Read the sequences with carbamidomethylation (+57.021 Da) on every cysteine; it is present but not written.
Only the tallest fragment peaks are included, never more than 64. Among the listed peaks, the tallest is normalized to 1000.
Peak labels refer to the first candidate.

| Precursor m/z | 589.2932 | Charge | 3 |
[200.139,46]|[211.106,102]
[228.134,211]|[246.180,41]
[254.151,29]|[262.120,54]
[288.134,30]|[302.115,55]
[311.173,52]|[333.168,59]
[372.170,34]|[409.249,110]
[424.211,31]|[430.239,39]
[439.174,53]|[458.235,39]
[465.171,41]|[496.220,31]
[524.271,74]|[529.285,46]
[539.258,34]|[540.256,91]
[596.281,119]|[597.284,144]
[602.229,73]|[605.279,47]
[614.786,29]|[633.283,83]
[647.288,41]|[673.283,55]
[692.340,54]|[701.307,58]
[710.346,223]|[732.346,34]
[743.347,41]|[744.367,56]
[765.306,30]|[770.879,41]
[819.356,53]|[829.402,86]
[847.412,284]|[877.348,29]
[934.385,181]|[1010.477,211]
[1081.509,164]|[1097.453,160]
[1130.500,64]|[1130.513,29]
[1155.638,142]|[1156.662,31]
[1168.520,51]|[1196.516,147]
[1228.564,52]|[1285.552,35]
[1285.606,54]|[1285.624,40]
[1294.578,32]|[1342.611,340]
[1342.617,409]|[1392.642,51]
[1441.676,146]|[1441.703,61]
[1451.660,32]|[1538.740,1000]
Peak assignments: y(2)+ +VK 246.180, y(3)+ +Y 409.249, y(4)+ +D 524.271, y(5)+ +W 710.346, y(6)+ +H 847.412, y(6)++ 424.211, y(7)+ +Y 1010.477, y(8)+ +A 1081.509, y(9)+ +F 1228.564, y(9)++ 614.786, y(10)+ +G 1285.606, y(11)+ +G 1342.617, y(12)+ +V 1441.703, y(13)+ +P 1538.740, b(2)+ +IN 228.134, y(5)-H2O+ 692.340, y(6)-H2O+ 829.402, b(2)-NH3+ 211.106, a(2)+ 200.139, internal PVG 254.151, internal GGF 262.120, internal WD 302.115, internal NPV 311.173, internal HWD 439.174
Best match: INPVGGFAYHWDYVK - near certain
Modified residues: none; Monoisotopic mass: 1764.8624 Da; Mass error: -2.6 ppm; Backbone bonds with an ion: 12 of 14; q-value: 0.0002; Protein: Cytochrome c oxidase subunit 4 (LOC110535290, A0A8C7VWB7); Protein positions: 157-171

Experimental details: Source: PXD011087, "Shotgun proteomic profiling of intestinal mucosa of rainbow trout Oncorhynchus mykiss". Sample species: Oncorhynchus mykiss. Proteins were proteolysed with trypsin. MS used: TripleTOF 5600.